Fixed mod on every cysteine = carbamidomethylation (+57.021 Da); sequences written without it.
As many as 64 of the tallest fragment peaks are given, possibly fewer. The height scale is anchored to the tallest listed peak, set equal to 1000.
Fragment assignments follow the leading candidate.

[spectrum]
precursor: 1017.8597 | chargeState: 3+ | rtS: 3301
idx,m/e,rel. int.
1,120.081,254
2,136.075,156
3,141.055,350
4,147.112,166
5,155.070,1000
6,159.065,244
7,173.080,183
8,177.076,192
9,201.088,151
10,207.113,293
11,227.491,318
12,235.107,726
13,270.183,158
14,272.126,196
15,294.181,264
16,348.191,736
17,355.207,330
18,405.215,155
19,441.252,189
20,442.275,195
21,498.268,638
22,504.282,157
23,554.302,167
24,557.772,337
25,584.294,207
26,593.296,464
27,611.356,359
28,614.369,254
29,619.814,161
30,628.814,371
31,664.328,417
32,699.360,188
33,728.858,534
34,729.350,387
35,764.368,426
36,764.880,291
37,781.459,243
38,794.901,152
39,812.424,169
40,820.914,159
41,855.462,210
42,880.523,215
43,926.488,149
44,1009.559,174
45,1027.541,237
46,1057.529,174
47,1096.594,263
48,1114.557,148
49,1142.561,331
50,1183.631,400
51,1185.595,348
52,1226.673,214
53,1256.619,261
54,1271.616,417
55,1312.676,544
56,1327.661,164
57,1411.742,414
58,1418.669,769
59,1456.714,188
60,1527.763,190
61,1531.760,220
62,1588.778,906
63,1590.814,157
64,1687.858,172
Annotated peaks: 147.11 [y1]; 294.18 [y2]; 441.25 [y3]; 498.27 [y4]; 611.36 [y5]; 781.46 [y7]; 880.52 [y8]; 1009.56 [y9]; 1096.59 [y10]; 1183.63 [y11]; 1312.68 [y12]; 1411.74 [y13]; 554.30 [b6]; 855.46 [b9]; 1057.53 [b11]; 1114.56 [b12]; 557.77 [b12²⁺]; 1185.60 [b13]; 593.30 [b13²⁺]; 1256.62 [b14]; 628.81 [b14²⁺]; 1327.66 [b15]; 664.33 [b15²⁺]; 1456.71 [b16]; 728.86 [b16²⁺]; 1527.76 [b17]; 764.37 [b17²⁺]; 820.91 [b18²⁺]; 584.29 [b13-H2O²⁺]; 619.81 [b14-H2O²⁺]; 201.09 [int. AE]; 270.18 [int. VAV]; 272.13 [int. AAE]; 120.08 [imm(F)]
Top candidate: RTGPAASTLSDGAAAEALVESSEVAVIGFFK
Estimated probability: 99%
Formula: C134H215N35O46 | Calculated monoisotopic mass: 3050.5560 Da | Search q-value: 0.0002 | Protein: Protein disulfide-isomerase (P4HB, P05307) | Position in protein: 134-164 | Measured neutral mass: 3050.557 Da | Residues the ladder does not order: R1-A6, S7-L9, S10-D11, A25-V26

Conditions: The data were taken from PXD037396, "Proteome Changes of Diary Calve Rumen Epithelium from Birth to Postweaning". The sample material stems from Bos taurus. Recorded for this sample: strain: Holstein; material: rumen epithelium. Protease for the digest: trypsin. Instrument: Q Exactive HF (fragmentation by HCD).